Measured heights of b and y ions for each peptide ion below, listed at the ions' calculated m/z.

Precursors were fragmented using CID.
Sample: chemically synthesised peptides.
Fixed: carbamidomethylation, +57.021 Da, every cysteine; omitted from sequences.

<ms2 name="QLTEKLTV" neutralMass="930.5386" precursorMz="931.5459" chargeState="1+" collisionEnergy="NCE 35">
<m_z>343.198 460.313 472.240 589.356 600.335 690.403 713.419 803.487 814.467</m_z>
<intensity>7 19 21 12 28 17 100 2 93</intensity>
<ion>"b3" "y4" "b4" "y5" "b5" "y6" "b6" "y7" "b7"</ion>
</ms2>

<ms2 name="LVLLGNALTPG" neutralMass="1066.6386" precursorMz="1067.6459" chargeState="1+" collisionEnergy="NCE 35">
<m_z>610.392 681.429 794.513 855.493 895.561 992.614</m_z>
<intensity>1 6 12 3 100 4</intensity>
<ion>"b6" "b7" "b8" "y9" "b9" "b10"</ion>
</ms2>

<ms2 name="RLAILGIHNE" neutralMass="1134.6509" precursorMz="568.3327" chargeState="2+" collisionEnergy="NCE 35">
<m_z>262.103 270.192 284.202 285.138 312.713 341.230 369.255 398.222 399.162 437.785 454.314 490.282 494.806 512.246 624.419 682.352 737.503 795.436 866.473 874.562 979.557 988.605</m_z>
<intensity>12 2 4 1 4 3 2 1 31 52 10 7 100 11 8 9 71 2 2 24 1 18</intensity>
<ion>"y2" "b2" "b5++" "y5++" "b6++" "b3" "b7++" "y7++" "y3" "b8++" "b4" "y9++" "b9++" "y4" "b6" "y6" "b7" "y7" "y8" "b8" "y9" "b9"</ion>
</ms2>

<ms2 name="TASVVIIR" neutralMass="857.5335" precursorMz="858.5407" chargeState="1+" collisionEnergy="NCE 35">
<m_z>260.124 288.203 359.193 401.287 458.261 500.355 571.345 599.424 684.429 686.456 757.493</m_z>
<intensity>7 26 40 33 100 25 81 33 32 37 44</intensity>
<ion>"b3" "y2" "b4" "y3" "b5" "y4" "b6" "y5" "b7" "y6" "y7"</ion>
</ms2>

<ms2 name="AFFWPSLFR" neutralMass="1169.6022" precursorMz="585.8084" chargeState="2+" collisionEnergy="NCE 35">
<m_z>219.113 322.187 366.181 403.221 435.271 476.756 522.303 550.290 552.261 619.356 649.313 805.436 849.429 952.504 996.498</m_z>
<intensity>9 3 20 3 1 41 4 3 41 100 3 38 2 28 2</intensity>
<ion>"b2" "y2" "b3" "y6++" "y3" "y7++" "y4" "y8++" "b4" "y5" "b5" "y6" "b7" "y7" "b8"</ion>
</ms2>

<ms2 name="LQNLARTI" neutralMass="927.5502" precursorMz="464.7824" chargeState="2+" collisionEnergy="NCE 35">
<m_z>230.648 233.150 242.150 344.211 348.711 356.193 389.251 399.235 408.240 460.288 540.314 573.372 687.415 696.415 797.463 815.473</m_z>
<intensity>4 7 42 1 3 16 14 23 13 15 3 15 100 9 4 2</intensity>
<ion>"y4++" "y2" "b2" "y6++" "b6++" "b3" "y3" "b7++" "y7++" "y4" "b5" "y5" "y6" "b6" "b7" "y7"</ion>
</ms2>

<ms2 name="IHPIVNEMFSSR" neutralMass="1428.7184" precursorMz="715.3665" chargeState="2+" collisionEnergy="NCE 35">
<m_z>251.150 496.251 560.355 590.295 627.292 658.824 870.377 969.446 1082.530 1179.583</m_z>
<intensity>21 2 2 13 1 5 3 5 2 100</intensity>
<ion>"b2" "y4" "b5" "y10++" "y5" "y11++" "y7" "y8" "y9" "y10"</ion>
</ms2>

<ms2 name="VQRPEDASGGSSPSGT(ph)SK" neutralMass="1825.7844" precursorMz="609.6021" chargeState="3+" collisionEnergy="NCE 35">
<m_z>228.134 234.145 241.148 280.110 305.669 328.636 363.182 372.152 384.235 398.701 415.159 415.668 442.217 444.179 470.728 472.180 472.690 481.288 499.239 516.206 542.755 551.724 559.212 586.271 634.797 656.265 673.759 678.313 706.824 722.285 725.358 743.297 796.395 797.331 800.336 830.329 840.847 883.427 887.351 940.448 944.372 997.470 1031.404 1084.502 1171.534</m_z>
<intensity>2 4 5 7 3 22 8 11 8 21 7 7 45 6 33 9 25 10 44 18 61 87 21 58 4 99 2 4 7 11 12 31 17 23 100 15 14 18 15 7 13 7 5 5 4</intensity>
<ion>"b2" "y2" "b4++" "y5++" "b5++" "y6++" "b6++" "y7++" "b3" "b7++" "y3" "y8++" "b8++" "y9++" "b9++" "y4" "y10++" "b4" "b10++" "y11++" "b11++" "y12++" "y5" "b12++" "b13++" "y6" "y14++" "b14++" "b15++" "y15++" "b6" "y7" "b7" "b16++" "y16++" "y8" "b17++" "b8" "y9" "b9" "y10" "b10" "y11" "b11" "b12"</ion>
</ms2>

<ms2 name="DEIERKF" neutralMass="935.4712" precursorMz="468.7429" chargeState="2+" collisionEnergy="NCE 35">
<m_z>166.086 245.077 294.181 322.156 346.708 358.161 386.203 411.229 450.282 487.203 579.325 643.305 692.409 771.400</m_z>
<intensity>4 31 14 1 41 6 2 32 36 4 33 100 32 10</intensity>
<ion>"y1" "b2" "y2" "b5++" "y5++" "b3" "b6++" "y6++" "y3" "b4" "y4" "b5" "y5" "b6"</ion>
</ms2>

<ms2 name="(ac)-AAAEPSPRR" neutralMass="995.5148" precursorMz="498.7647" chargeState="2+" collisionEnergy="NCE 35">
<m_z>175.119 185.092 256.129 258.156 306.682 371.204 385.172 406.722 411.709 428.273 442.241 515.305 612.358 741.400 812.437 822.410</m_z>
<intensity>12 24 24 1 100 5 5 9 5 8 12 4 43 4 1 16</intensity>
<ion>"y1" "b2" "b3" "y4++" "y5++" "y6++" "b4" "y7++" "b8++" "y3" "y8++" "y4" "y5" "y6" "y7" "b8"</ion>
</ms2>

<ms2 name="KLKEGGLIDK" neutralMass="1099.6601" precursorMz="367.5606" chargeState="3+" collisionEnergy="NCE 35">
<m_z>147.113 188.116 242.186 244.658 262.140 370.281 375.224 420.271 430.248 477.785 486.790 545.329 602.351 731.393</m_z>
<intensity>16 1 8 3 7 1 16 3 20 26 100 4 6 13</intensity>
<ion>"y1" "y3++" "b2" "y4++" "y2" "b3" "y3" "b8++" "y8++" "b9++" "y9++" "y5" "y6" "y7"</ion>
</ms2>

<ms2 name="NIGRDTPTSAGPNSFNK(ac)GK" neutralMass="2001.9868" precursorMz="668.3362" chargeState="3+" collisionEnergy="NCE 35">
<m_z>204.134 228.134 374.240 428.220 441.257 467.243 471.736 488.283 495.754 507.254 531.272 535.765 556.284 574.788 584.291 625.312 635.351 641.313 657.331 684.829 722.383 724.362 758.363 781.876 815.384 836.426 855.432 859.926 888.437 900.437 928.948 933.479 942.464 944.979 990.500 1013.501 1061.537 1070.522 1148.569</m_z>
<intensity>3 2 5 4 2 93 6 17 64 22 13 51 4 12 4 2 21 11 22 13 18 4 8 2 8 6 10 2 100 28 11 54 10 4 40 37 5 44 2</intensity>
<ion>"y2" "b2" "y3" "b8++" "b4" "y8++" "b9++" "y4" "y9++" "b10++" "y10++" "b11++" "b5" "y11++" "b12++" "y12++" "y5" "b13++" "b6" "b14++" "y6" "y14++" "b15++" "y15++" "b16++" "y7" "b8" "y16++" "y17++" "b17++" "b18++" "y8" "b9" "y18++" "y9" "b10" "y10" "b11" "y11"</ion>
</ms2>